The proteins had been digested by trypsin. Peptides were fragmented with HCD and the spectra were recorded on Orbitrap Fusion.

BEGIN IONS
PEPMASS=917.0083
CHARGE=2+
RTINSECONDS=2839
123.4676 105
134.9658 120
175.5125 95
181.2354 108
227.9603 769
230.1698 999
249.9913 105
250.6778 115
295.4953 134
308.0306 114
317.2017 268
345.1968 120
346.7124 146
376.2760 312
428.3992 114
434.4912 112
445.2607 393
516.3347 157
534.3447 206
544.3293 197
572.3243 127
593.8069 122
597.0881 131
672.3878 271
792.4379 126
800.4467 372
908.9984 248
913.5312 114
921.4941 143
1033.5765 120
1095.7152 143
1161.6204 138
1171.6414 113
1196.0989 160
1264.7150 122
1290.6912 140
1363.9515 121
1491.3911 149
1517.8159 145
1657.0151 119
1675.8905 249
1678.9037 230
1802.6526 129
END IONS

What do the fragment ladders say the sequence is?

Precursor (2+) at m/z 917.0083: neutral mass 1832.002 Da.

y series, C-terminal end first, starting from the mass of water plus a proton (19.018):
y1 376.2760: +357.2582 = K(+229.16)
y3 534.3447: +158.0687 = a gap consistent with A + S, or G + T
y5 792.4379: +258.0932 = maybe E + E
y7 1033.5765: +241.1386 = a gap consistent with L/I + Q
Step from the last y ion to MH+: 799.43 = an open gap

Here is the b series, read from the N-terminus and starting from a proton (1.007):
b1 317.2017: +316.1944 = S with the terminal +229.16
b2 445.2607: +128.0590 = Q
b3 544.3293: +99.0686 = V
b4 672.3878: +128.0585 = Q
b5 800.4467: +128.0589 = Q
b6 913.5312: +113.0845 = L/I

The complement of y 792.4379 lies 128.05 from b 913.5312: Q

That gives [TMT6plex]-SQVQQLQ(258.0932 Da)(158.0687 Da)K[TMT6plex]; these steps do not settle the rest. L stands for leucine or isoleucine, which have the same mass.

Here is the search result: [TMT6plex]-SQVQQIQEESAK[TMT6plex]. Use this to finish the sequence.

EE weighs 258.085, for the gap of 258.0932.
SA weighs 158.069, for the gap of 158.0687.
The whole peptide comes to 1832.005 Da, against 1832.002 measured.

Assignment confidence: very high
Peak labels:
- 230.1698: whole tag
- 317.2017: b1
- 376.2760: y1
- 445.2607: b2
- 516.3347: a3
- 534.3447: y3
- 544.3293: b3
- 672.3878: b4
- 792.4379: y5
- 800.4467: b5
- 913.5312: b6
- 1033.5765: y7